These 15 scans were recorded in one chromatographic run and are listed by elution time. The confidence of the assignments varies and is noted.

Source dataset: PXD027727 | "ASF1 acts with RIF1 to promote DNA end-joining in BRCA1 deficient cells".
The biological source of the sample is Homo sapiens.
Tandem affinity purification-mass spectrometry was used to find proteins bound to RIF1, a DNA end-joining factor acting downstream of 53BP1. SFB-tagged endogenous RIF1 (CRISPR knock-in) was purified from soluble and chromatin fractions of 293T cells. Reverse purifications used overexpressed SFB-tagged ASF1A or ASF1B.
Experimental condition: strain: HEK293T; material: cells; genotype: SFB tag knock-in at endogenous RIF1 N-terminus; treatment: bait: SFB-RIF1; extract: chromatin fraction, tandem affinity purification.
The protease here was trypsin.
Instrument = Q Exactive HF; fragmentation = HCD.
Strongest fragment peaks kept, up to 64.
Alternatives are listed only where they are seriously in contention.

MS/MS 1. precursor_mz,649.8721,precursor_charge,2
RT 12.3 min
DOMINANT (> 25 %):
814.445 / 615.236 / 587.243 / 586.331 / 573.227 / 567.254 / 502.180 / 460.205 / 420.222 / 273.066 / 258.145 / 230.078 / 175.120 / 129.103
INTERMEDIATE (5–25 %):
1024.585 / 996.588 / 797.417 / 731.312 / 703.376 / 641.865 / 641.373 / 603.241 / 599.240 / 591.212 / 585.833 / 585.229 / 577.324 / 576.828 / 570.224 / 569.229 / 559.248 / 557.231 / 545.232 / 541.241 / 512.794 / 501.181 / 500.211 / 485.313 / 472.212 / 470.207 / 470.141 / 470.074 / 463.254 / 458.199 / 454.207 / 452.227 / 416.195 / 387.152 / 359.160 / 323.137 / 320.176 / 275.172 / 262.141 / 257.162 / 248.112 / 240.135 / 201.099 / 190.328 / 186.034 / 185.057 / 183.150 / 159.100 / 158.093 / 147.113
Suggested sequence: not identified

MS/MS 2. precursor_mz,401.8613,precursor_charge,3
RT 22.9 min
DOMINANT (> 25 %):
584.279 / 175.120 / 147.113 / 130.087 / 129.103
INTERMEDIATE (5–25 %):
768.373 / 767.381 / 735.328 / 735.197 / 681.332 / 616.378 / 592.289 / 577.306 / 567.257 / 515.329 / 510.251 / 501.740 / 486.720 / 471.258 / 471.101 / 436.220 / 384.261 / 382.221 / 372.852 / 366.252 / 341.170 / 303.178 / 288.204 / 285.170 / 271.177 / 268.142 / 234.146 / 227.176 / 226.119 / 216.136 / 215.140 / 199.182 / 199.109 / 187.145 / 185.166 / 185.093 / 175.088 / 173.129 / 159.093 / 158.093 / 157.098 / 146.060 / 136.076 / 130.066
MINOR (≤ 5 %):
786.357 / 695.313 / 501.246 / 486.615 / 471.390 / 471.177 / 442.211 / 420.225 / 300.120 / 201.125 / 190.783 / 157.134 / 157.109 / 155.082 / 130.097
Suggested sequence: SPQRPSDW(ox)SK
Confidence: 85%
Also possible: anything else - 15%
Identified fragments:
m/z 129.10: y1-H2O+
m/z 130.09: y1-NH3+
m/z 147.11: y1+
m/z 157.10: a2+
m/z 159.09: W immonium
m/z 185.09: b2+
m/z 216.14: y2-H2O+
m/z 234.15: y2+
m/z 300.12: internal-PSD
m/z 372.85: y9+++
m/z 382.22: internal-PQR
m/z 436.22: y3+
m/z 501.25: y8-H2O++
m/z 501.74: y8-NH3++
m/z 510.25: y8++
m/z 681.33: internal-PQRPSD
m/z 735.33: y6+
m/z 768.37: b7+

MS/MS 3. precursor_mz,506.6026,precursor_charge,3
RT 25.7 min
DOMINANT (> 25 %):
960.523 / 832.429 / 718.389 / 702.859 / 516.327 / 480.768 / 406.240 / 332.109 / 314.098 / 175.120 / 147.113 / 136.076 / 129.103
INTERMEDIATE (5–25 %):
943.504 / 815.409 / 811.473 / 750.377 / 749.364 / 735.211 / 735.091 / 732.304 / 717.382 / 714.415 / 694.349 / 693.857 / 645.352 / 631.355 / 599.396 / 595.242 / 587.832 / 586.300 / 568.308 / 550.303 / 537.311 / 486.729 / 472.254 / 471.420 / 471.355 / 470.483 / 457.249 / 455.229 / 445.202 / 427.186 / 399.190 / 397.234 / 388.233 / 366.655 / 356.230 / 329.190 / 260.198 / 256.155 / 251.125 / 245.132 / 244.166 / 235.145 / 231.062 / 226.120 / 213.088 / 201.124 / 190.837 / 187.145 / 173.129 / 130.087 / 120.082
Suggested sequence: LN(deam)DTIKNSDKNVR
Confidence: 99%
Also possible: nothing close
Identified fragments:
m/z 175.12: y1+
m/z 201.12: a2+
m/z 231.06: internal-N(deam)D
m/z 314.10: internal-N(deam)DT-H2O
m/z 332.11: internal-N(deam)DT
m/z 356.23: internal-IKN
m/z 388.23: y3+
m/z 427.19: b4-H2O+
m/z 472.25: y8-NH3++
m/z 480.77: y8++
m/z 516.33: y4+
m/z 537.31: y9++
m/z 587.83: y10++
m/z 631.36: y5+
m/z 645.35: y11++
m/z 693.86: y12-H2O++
m/z 694.35: y12-NH3++
m/z 702.86: y12++
m/z 718.39: y6+
m/z 815.41: y7-NH3+
m/z 832.43: y7+
m/z 943.50: y8-NH3+
m/z 960.52: y8+

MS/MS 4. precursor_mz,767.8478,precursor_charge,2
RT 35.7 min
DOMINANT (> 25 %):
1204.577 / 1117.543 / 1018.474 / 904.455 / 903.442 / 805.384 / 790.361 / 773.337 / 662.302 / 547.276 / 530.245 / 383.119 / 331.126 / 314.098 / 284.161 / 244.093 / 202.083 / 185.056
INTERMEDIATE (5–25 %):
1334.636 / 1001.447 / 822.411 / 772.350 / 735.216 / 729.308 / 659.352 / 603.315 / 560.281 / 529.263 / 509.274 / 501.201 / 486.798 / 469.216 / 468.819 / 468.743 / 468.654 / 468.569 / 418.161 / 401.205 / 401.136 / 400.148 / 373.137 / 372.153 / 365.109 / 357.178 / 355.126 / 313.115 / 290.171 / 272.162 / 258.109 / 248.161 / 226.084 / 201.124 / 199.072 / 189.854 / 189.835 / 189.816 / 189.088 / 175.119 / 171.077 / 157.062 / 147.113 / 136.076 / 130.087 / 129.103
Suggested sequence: SNESVDIQDQEE(me)K
Confidence: 90%
Also possible: nothing close
Identified fragments:
m/z 129.10: y1-H2O+
m/z 130.09: y1-NH3+
m/z 147.11: y1+
m/z 185.06: b2-NH3+
m/z 202.08: b2+
m/z 226.08: internal-NE-H2O
m/z 244.09: internal-NE
m/z 258.11: internal-QE
m/z 272.16: y2-H2O+
m/z 290.17: y2+
m/z 313.12: b3-H2O+
m/z 314.10: b3-NH3+
m/z 331.13: b3+
m/z 355.13: internal-DQE-H2O
m/z 357.18: internal-DIQ
m/z 372.15: internal-QDQ
m/z 373.14: internal-DQE
m/z 400.15: b4-H2O+
m/z 401.14: b4-NH3+
m/z 401.21: y3-H2O+
m/z 418.16: b4+
m/z 529.26: y4-H2O+
m/z 530.25: y4-NH3+
m/z 547.28: y4+
m/z 662.30: y5+
m/z 772.35: y6-H2O+
m/z 773.34: y6-NH3+
m/z 790.36: y6+
m/z 903.44: y7+
m/z 1001.45: y8-NH3+
m/z 1018.47: y8+
m/z 1117.54: y9+
m/z 1204.58: y10+

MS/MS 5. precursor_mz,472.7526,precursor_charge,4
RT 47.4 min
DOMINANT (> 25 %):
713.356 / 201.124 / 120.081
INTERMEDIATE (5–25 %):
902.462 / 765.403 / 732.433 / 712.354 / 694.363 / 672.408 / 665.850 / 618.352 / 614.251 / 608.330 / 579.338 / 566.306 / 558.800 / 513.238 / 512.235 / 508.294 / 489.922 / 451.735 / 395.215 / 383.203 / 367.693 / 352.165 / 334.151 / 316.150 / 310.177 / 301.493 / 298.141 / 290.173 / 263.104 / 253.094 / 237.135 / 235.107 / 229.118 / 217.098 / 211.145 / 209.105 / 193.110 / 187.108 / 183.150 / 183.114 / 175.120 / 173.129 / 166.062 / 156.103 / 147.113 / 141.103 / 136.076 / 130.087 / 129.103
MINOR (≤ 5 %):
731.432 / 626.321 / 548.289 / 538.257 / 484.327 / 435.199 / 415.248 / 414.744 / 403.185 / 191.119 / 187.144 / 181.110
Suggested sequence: no peptide assigned

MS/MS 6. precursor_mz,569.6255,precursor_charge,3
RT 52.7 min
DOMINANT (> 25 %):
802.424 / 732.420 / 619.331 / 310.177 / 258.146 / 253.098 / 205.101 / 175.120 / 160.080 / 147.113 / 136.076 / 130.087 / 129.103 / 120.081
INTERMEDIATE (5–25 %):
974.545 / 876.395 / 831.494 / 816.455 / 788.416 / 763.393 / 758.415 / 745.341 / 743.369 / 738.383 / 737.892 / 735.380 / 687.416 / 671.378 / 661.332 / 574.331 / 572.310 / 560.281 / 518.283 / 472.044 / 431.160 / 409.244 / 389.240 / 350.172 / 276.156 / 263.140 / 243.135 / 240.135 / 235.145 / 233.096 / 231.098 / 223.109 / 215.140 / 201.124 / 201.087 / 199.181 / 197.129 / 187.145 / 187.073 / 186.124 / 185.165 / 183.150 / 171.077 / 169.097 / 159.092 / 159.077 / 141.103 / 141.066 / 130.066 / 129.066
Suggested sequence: MTGEEGKE(me)VITEIEK
Confidence: 85%
Also possible: anything else - 15%
Identified fragments:
m/z 129.10: y1-H2O+
m/z 130.07: y2-NH3++
m/z 130.09: y1-NH3+
m/z 147.11: y1+
m/z 205.10: a2+
m/z 233.10: b2+
m/z 258.15: y2-H2O+
m/z 276.16: y2+
m/z 389.24: y3+
m/z 518.28: y4+
m/z 619.33: y5+
m/z 732.42: y6+
m/z 737.89: y13++
m/z 788.42: y14++
m/z 831.49: y7+
m/z 974.55: y8+

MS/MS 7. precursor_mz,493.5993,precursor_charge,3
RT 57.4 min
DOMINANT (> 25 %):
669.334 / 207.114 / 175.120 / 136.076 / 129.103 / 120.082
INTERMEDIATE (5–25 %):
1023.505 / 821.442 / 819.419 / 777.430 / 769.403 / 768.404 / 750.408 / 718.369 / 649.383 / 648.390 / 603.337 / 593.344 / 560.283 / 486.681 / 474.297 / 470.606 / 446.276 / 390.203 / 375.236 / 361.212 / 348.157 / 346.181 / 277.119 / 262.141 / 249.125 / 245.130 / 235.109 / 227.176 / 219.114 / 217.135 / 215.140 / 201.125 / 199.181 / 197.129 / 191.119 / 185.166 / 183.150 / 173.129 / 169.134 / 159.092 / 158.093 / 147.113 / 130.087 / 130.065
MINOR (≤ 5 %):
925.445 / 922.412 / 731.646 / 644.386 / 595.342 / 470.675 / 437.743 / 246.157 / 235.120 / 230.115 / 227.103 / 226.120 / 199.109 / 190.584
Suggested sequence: LLTQGFTN(deam)WNKR
Confidence: 85%
Also possible: anything else - 15%
Identified fragments:
m/z 120.08: F immonium
m/z 158.09: y1-NH3+
m/z 159.09: W immonium
m/z 175.12: y1+
m/z 199.18: a2+
m/z 227.18: b2+
m/z 603.34: y4+
m/z 718.37: y5+
m/z 819.42: y6+
m/z 1023.51: y8+

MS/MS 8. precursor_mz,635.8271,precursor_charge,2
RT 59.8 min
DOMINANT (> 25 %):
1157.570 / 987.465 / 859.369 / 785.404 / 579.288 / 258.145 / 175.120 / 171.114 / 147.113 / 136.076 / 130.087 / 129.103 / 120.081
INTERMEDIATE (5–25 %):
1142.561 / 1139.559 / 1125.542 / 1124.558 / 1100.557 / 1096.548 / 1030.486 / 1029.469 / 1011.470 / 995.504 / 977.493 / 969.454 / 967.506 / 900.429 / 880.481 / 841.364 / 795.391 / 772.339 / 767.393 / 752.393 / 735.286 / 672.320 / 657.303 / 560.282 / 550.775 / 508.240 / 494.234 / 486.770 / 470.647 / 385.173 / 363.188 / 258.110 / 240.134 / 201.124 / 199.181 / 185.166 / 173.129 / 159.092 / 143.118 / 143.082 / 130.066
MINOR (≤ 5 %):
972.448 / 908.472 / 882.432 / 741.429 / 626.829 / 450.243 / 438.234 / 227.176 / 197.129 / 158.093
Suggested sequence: IGISDISSLSEK and a sodium ion in place of a proton (+21.982 Da), position not fixed by the fragments
Confidence: 90%
Also possible: nothing close
Identified fragments:
m/z 129.10: y1-H2O+
m/z 130.09: y1-NH3+
m/z 143.12: a2+
m/z 147.11: y1+
m/z 171.11: b2+
m/z 173.13: internal-IS-CO
m/z 201.12: internal-IS
m/z 258.15: y2-H2O+
m/z 363.19: y3+
m/z 494.23: y9++
m/z 508.24: b5+
m/z 550.78: y10++
m/z 579.29: y11++
m/z 626.83: precursor-H2O++
m/z 767.39: a8+
m/z 795.39: b8+
m/z 880.48: a9+
m/z 900.43: y8+
m/z 908.47: b9+
m/z 967.51: a10+
m/z 969.45: y9-H2O+
m/z 977.49: b10-H2O+
m/z 987.47: y9+
m/z 995.50: b10+
m/z 1096.55: a11+
m/z 1100.56: y10+
m/z 1124.56: b11+
m/z 1139.56: y11-H2O+
m/z 1157.57: y11+

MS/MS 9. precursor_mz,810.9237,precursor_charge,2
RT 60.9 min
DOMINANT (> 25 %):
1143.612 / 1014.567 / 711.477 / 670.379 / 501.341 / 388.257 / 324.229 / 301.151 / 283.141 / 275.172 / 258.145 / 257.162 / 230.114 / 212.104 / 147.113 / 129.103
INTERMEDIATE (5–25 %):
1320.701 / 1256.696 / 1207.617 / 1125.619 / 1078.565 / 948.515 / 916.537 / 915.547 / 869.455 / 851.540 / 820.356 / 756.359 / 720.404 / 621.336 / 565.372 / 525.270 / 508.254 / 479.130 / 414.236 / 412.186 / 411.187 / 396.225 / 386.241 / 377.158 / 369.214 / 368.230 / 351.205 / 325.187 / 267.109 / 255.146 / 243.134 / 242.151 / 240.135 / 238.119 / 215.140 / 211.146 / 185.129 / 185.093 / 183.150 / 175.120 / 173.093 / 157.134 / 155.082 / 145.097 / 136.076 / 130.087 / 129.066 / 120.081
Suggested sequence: GATALEM(diox)GM(ox)PLLLQK
Confidence: 90%
Also possible: nothing close
Identified fragments:
m/z 129.07: b2+
m/z 129.10: y1-H2O+
m/z 130.09: y1-NH3+
m/z 145.10: internal-AT-CO
m/z 147.11: y1+
m/z 155.08: internal-AT-H2O
m/z 157.13: internal-AL-CO
m/z 173.09: internal-AT
m/z 183.15: internal-PL-CO
m/z 185.13: internal-AL
m/z 211.15: internal-PL
m/z 212.10: b3-H2O+
m/z 215.14: internal-LE-CO
m/z 230.11: b3+
m/z 242.15: internal-LQ
m/z 243.13: internal-LE
m/z 257.16: y2-H2O+
m/z 258.15: y2-NH3+
m/z 275.17: y2+
m/z 283.14: b4-H2O+
m/z 301.15: b4+
m/z 324.23: internal-PLL
m/z 386.24: a5+
m/z 388.26: y3+
m/z 396.23: b5-H2O+
m/z 414.24: b5+
m/z 501.34: y4+
m/z 525.27: b6-H2O+
m/z 565.37: internal-PLLLQ
m/z 711.48: y6+
m/z 851.54: y8-CH4SO+
m/z 1014.57: y9-CH4SO+
m/z 1078.57: y9+
m/z 1143.61: y10-CH4SO+
m/z 1207.62: y10+
m/z 1256.70: y11-CH4SO+
m/z 1320.70: y11+

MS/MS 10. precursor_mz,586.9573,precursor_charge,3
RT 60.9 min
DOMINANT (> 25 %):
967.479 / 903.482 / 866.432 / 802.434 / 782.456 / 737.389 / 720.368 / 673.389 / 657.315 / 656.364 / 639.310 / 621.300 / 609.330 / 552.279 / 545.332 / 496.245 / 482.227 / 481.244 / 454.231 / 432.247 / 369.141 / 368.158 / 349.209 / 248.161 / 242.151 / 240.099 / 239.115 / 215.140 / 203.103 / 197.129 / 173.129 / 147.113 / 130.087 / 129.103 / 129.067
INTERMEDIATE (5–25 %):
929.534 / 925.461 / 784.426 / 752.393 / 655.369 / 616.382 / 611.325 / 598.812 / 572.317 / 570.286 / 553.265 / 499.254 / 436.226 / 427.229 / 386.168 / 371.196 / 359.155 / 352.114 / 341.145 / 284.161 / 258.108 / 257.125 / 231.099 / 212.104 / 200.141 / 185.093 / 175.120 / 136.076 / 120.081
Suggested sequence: none found

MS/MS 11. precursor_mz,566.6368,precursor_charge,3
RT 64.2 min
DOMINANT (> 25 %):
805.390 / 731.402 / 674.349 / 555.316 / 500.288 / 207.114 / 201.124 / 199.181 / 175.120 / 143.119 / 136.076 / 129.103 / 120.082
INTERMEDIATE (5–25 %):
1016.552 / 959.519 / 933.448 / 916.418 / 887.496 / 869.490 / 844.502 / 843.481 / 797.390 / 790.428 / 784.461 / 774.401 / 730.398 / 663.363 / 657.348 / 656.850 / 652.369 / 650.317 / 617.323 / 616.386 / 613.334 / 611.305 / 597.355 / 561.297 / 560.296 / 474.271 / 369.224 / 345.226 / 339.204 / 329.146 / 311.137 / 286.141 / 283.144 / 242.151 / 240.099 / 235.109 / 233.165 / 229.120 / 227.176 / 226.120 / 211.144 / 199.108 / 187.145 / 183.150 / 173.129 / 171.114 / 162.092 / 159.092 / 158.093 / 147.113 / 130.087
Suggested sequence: LIEQAPIQMGE(me)EAVR
Confidence: 85%
Also possible: anything else - 15%
Identified fragments:
m/z 158.09: y1-NH3+
m/z 175.12: y1+
m/z 199.18: a2+
m/z 227.18: b2+
m/z 311.14: internal-EQA-H2O
m/z 329.15: internal-EQA
m/z 339.20: internal-PIQ
m/z 345.23: y3+
m/z 474.27: y4+
m/z 555.32: b5+
m/z 617.32: y5+
m/z 652.37: b6+
m/z 674.35: y6+
m/z 805.39: y7+
m/z 916.42: y8-NH3+
m/z 933.45: y8+

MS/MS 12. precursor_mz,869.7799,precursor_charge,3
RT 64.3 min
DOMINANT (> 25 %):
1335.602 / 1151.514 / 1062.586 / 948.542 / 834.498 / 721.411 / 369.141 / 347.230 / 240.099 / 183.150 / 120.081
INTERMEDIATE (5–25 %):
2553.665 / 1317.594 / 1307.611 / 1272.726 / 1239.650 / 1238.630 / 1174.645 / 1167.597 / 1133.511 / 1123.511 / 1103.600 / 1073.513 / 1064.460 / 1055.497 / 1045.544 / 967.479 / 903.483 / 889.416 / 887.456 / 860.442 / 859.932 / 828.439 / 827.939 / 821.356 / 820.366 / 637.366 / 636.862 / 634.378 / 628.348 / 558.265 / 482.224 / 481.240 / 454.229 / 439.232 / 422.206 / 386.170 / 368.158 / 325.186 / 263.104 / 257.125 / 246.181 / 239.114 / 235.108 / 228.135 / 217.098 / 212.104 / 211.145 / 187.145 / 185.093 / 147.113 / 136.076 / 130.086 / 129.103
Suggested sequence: FDGSE(me)NRPFSPSPLNNISSTVTVK
Confidence: 65%
Also possible: FDGSENR(me)PFSPSPLNNISSTVTVK - 20%; anything else - 15%
The fragments leave the site open.
Identified fragments, taking the likeliest candidate:
m/z 120.08: F immonium
m/z 129.10: y1-H2O+
m/z 130.09: y1-NH3+
m/z 147.11: y1+
m/z 183.15: internal-PL-CO
m/z 185.09: internal-SP
m/z 211.15: internal-PL
m/z 228.14: internal-LN
m/z 235.11: a2+
m/z 246.18: y2+
m/z 263.10: b2+
m/z 325.19: internal-PLN
m/z 347.23: y3+
m/z 439.23: internal-PLNN
m/z 628.35: y12-NH3++
m/z 634.38: y6+
m/z 636.86: y12++
m/z 637.37: y12++ isotope
m/z 721.41: y7+
m/z 820.37: b7+
m/z 834.50: y8+
m/z 948.54: y9+
m/z 1045.54: y10-NH3+
m/z 1062.59: y10+
m/z 1133.51: b10-H2O+
m/z 1151.51: b10+
m/z 1272.73: y12+
m/z 1307.61: a12+
m/z 1317.59: b12-H2O+
m/z 1335.60: b12+

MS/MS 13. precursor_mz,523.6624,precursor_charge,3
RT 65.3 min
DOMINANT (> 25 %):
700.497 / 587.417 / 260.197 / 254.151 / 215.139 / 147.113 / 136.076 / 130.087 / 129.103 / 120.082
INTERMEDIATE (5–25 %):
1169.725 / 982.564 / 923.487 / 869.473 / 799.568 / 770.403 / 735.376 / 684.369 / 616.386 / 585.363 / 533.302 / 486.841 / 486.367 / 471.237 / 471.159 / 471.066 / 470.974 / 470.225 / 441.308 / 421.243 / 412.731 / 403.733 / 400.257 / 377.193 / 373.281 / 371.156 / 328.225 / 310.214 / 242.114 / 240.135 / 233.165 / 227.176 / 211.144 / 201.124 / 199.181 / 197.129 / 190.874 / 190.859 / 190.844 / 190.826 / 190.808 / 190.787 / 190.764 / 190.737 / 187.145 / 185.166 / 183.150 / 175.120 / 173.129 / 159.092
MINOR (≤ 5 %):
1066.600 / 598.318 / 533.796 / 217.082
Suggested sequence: KE(me)KPGSEVLTLLLK
Confidence: 60%
Also possible: KEK(me)PGSEVLTLLLK - 25%; anything else - 15%
The fragments leave the site open.
Identified fragments, taking the likeliest candidate:
m/z 129.10: y1-H2O+
m/z 130.09: y1-NH3+
m/z 147.11: y1+
m/z 187.15: y3++
m/z 242.11: internal-PGS
m/z 254.15: b2-H2O+
m/z 260.20: y2+
m/z 310.21: internal-LTL-H2O
m/z 328.23: internal-LTL
m/z 371.16: internal-PGSE
m/z 373.28: y3+
m/z 377.19: b7-NH3++
m/z 400.26: b3+
m/z 441.31: internal-LTLL
m/z 470.23: internal-PGSEV
m/z 486.37: y4+
m/z 533.30: b10-H2O++
m/z 533.80: b10-NH3++
m/z 585.36: y11++
m/z 587.42: y5+
m/z 700.50: y6+
m/z 770.40: b7+
m/z 799.57: y7+
m/z 869.47: b8+
m/z 982.56: b9+
m/z 1169.73: y11+

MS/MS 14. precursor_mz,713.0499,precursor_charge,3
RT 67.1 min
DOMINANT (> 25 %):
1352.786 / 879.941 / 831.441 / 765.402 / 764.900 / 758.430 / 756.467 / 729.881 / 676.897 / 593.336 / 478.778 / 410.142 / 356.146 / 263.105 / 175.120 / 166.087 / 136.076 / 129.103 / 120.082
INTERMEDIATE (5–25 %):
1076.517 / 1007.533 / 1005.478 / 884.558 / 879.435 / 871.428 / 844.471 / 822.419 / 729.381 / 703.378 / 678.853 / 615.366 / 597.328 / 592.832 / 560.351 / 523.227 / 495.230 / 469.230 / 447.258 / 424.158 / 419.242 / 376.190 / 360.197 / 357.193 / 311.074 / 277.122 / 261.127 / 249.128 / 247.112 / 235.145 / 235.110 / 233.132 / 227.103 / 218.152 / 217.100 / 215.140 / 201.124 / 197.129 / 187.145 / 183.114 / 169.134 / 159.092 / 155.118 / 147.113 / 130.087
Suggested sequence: VM(diox)M(ox)LVYPEELKPVLTQAK
Confidence: 90%
Also possible: nothing close
Identified fragments:
m/z 129.10: y1-H2O+
m/z 130.09: y1-NH3+
m/z 136.08: Y immonium
m/z 147.11: y1+
m/z 201.12: y2-NH3+
m/z 218.15: y2+
m/z 235.11: a2+
m/z 263.11: b2+
m/z 356.15: internal-PEE
m/z 360.20: internal-M(ox)LV
m/z 410.14: b3+
m/z 424.16: internal-M(diox)M(ox)L
m/z 447.26: y4+
m/z 469.23: internal-PEEL
m/z 495.23: a4+
m/z 523.23: b4+
m/z 560.35: y5+
m/z 597.33: internal-PEELK
m/z 676.90: y12++
m/z 756.47: y7+
m/z 758.43: y13++
m/z 884.56: y8+
m/z 1352.79: y12+

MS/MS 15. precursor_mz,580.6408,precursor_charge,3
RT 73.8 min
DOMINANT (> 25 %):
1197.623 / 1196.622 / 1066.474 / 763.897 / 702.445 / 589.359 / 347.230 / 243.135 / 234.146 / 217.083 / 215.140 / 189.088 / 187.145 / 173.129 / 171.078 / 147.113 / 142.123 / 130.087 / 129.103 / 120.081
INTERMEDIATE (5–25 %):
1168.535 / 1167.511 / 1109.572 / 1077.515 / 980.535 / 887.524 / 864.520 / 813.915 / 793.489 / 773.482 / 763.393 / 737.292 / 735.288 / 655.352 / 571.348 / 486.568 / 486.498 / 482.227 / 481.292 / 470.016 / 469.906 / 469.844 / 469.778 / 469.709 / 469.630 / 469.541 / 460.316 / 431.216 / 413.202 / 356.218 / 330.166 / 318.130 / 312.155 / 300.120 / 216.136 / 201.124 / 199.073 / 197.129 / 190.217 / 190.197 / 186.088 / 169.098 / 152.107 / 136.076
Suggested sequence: ITSELSEANALELLSK, carrying a sodium ion in place of a proton (+21.982 Da) at an undetermined site
Confidence: 90%
Also possible: nothing close
Identified fragments:
m/z 129.10: y1-H2O+
m/z 130.09: y1-NH3+
m/z 147.11: y1+
m/z 171.08: internal-TS-H2O
m/z 173.13: internal-LS-CO
m/z 186.09: internal-AN
m/z 187.15: a2+
m/z 189.09: internal-TS
m/z 197.13: b2-H2O+
m/z 199.07: internal-SE-H2O
m/z 201.12: internal-LS
m/z 215.14: b2+
m/z 216.14: y2-H2O+
m/z 217.08: internal-SE
m/z 234.15: y2+
m/z 243.14: internal-EL
m/z 300.12: internal-TSE-H2O
m/z 312.16: internal-SEL-H2O
m/z 318.13: internal-TSE
m/z 330.17: internal-SEL
m/z 347.23: y3+
m/z 356.22: internal-LEL
m/z 413.20: b4-H2O+
m/z 431.22: b4+
m/z 460.32: y4+
m/z 571.35: y5-H2O+
m/z 589.36: y5+
m/z 655.35: y12++
m/z 702.45: y6+
m/z 763.39: y14++
m/z 763.90: y14++ isotope
m/z 773.48: y7+
m/z 813.92: y15++
m/z 887.52: y8+
m/z 1196.62: y11+
m/z 1197.62: y11+ isotope